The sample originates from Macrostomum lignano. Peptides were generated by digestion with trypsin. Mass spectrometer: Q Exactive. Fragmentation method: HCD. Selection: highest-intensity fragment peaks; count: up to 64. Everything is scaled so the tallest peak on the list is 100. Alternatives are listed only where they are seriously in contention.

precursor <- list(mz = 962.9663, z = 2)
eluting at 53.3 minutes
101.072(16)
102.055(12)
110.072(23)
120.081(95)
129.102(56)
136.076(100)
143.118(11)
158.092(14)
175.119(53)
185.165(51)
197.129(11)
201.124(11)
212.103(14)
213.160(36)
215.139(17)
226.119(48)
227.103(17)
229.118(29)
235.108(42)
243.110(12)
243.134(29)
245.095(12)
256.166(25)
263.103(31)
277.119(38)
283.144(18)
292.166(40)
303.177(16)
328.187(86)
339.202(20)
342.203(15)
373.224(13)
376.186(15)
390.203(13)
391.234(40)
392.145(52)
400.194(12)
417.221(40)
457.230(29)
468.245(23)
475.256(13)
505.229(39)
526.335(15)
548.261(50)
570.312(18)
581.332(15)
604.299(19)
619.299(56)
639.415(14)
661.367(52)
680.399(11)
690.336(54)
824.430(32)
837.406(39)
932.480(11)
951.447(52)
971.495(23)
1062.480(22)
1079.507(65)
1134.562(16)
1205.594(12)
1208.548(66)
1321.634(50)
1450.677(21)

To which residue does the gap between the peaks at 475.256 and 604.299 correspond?
The two peaks differ by 129.043; this matches glutamate (E), residue mass 129.043.

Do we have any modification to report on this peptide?
The answer is no.

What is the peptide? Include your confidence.
VLDFELEQNFAAMNQR (confidence 99%)

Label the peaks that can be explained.
imm. Q 101.072
imm. E 102.055
imm. F 120.081
y1-NH3+ 158.092
y1+ 175.119
a2+ 185.165
internal LD-CO 201.124
b2+ 213.160
internal EL-CO 215.139
internal LD 229.118
internal DF-CO 235.108
internal QN 243.110
internal EL 243.134
internal DF 263.103
internal FE 277.119
y2+ 303.177
b3+ 328.187
internal LDF 376.186
internal FEL 390.203
internal DFE 392.145
y3-NH3+ 400.194
y3+ 417.221
b4+ 475.256
internal LDFE 505.229
y4+ 548.261
b5+ 604.299
y5+ 619.299
y6+ 690.336
y7+ 837.406
y8+ 951.447
y9-NH3+ 1062.480
y9+ 1079.507
y10+ 1208.548
y11+ 1321.634
y12+ 1450.677

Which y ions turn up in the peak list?
y1, y2, y3, y4, y5, y6, y7, y8, y9, y10, y11 and y12.

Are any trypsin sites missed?
No, none.

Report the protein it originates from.
WSC domain-containing protein (BOX15_Mlig011934g1, A0A267DYE1), residues 154 to 169; it is shared, with other genes numbering 1.

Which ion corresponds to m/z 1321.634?
You are looking at y11+ at m/z 1321.634, which corresponds to the last 11 residues (LEQNFAAMNQR), charge 1+.